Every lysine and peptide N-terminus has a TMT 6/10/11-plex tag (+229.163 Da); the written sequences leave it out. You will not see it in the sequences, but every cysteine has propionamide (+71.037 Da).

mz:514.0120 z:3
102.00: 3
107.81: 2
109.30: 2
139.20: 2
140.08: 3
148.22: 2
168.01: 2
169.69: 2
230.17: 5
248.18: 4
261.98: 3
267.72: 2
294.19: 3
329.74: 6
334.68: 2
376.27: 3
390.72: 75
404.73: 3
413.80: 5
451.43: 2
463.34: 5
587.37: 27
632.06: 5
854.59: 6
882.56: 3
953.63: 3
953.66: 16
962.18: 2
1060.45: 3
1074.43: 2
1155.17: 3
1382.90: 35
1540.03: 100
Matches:
#1 AKPVVPNK [98%]
Modifications: only the fixed ones
Calculated mass: 1539.0117 Da
Bonds covered: 4 of 7
From protein: MAP7 domain-containing protein 2 (Map7d2, A2AG50)
Protein positions: 628-635
Organism: Mus musculus
Assigned peaks: intact tag at 230.17, y3²⁺ at 294.19, b2²⁺ at 329.74, y1 at 376.27, y3 at 587.37, b4 at 854.59, y6 at 882.56, b5 at 953.66, parent at 1540.03

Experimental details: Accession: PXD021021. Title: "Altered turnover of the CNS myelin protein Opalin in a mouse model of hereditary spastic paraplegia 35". Sampled organism(s): Mus musculus. Sample details: material: brain myelin; mixed conditions: wild type and FA2H knockout at 6, 13 and 17 months. Enzymatic digestion was performed using trypsin. Instrument for these spectra: LTQ Orbitrap Velos. Processing: isotope clusters collapsed and converted to charge 1; other peaks left as measured.